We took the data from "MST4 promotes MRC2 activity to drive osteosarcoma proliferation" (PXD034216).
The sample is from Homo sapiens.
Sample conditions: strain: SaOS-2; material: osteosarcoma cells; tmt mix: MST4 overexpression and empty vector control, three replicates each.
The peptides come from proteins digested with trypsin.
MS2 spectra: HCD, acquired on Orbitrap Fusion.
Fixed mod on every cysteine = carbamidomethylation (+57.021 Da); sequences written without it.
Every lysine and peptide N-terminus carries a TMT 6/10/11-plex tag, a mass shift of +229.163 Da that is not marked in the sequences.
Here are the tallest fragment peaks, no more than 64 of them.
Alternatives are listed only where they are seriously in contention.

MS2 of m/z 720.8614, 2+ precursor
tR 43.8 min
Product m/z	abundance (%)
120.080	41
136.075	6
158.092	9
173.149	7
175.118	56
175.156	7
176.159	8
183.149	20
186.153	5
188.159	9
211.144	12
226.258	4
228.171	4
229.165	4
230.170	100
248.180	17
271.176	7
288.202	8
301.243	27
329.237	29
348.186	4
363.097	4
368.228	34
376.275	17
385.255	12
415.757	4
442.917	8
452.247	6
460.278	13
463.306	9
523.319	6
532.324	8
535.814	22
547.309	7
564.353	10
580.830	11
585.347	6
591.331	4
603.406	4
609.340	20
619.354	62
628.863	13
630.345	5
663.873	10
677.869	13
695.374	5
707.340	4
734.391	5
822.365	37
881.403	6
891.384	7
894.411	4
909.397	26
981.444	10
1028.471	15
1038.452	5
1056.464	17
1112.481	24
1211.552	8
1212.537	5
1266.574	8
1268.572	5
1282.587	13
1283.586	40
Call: VMSCDSFPIR (confidence 99%)
Modifications: only the fixed ones | Formula: C59[13C]4H102N15[15N]O18S2 | Error: -1.5 ppm | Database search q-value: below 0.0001 | Protein: Zinc finger CCCH-type antiviral protein 1 (ZC3HAV1, Q7Z2W4) | Location: 578-587 | Organism: Homo sapiens | Observed mass: 1439.708 Da | Order taken from the database: none
Fragment annotation:
y1	175.12
y2	288.20
y3	385.26
y4	532.32
y5	619.35
y7	894.41
y8	981.44
y9	1112.48
b1	329.24
b2	460.28
b3	547.31
b4	707.34
b5	822.37
b6	909.40
b7	1056.46
y1-NH3	158.09
y2-NH3	271.18
y3-NH3	368.23
b6-H2O	891.38
b7-H2O	1038.45
a1	301.24
a6	881.40
a7	1028.47
int PI-CO	183.15
int PI	211.14
int SCD	363.10
Imm-F	120.08
whole tag	230.17